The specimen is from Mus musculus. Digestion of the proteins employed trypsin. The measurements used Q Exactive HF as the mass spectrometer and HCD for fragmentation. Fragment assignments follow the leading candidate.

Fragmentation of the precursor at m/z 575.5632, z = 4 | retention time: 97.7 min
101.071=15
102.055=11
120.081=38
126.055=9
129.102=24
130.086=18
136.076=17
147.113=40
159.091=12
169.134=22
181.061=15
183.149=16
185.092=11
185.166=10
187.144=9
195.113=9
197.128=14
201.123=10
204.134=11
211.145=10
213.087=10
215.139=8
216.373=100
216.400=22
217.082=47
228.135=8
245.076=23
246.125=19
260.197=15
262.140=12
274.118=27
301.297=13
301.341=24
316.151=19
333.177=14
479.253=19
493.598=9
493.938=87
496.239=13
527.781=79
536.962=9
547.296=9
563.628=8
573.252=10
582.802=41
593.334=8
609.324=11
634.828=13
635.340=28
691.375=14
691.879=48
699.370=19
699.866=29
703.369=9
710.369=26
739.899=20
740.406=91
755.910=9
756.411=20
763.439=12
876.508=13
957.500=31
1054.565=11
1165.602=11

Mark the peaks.
147.113 y(1) +K
204.134 y(2) +G
333.177 y(3) +E
496.239 y(4) +Y
609.324 y(5) +I
710.369 y(6) +T
197.128 b(2) +PV
582.802 b(11) 2+
703.369 b(13) 2+ +LQ
129.102 y(1)-H2O
130.086 y(1)-NH3
316.151 y(3)-NH3
169.134 a(2)
101.071 Imm-Q
102.055 Imm-E
136.076 Imm-Y

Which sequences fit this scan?
1. PVTGNLRPEEALQALTIYEGK, 99%

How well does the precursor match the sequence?
The error is +0.8 ppm, given a calculated m/z of 575.5628.

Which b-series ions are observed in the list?
b2, b11 and b13.

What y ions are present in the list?
y1, y2, y3, y4, y5 and y6.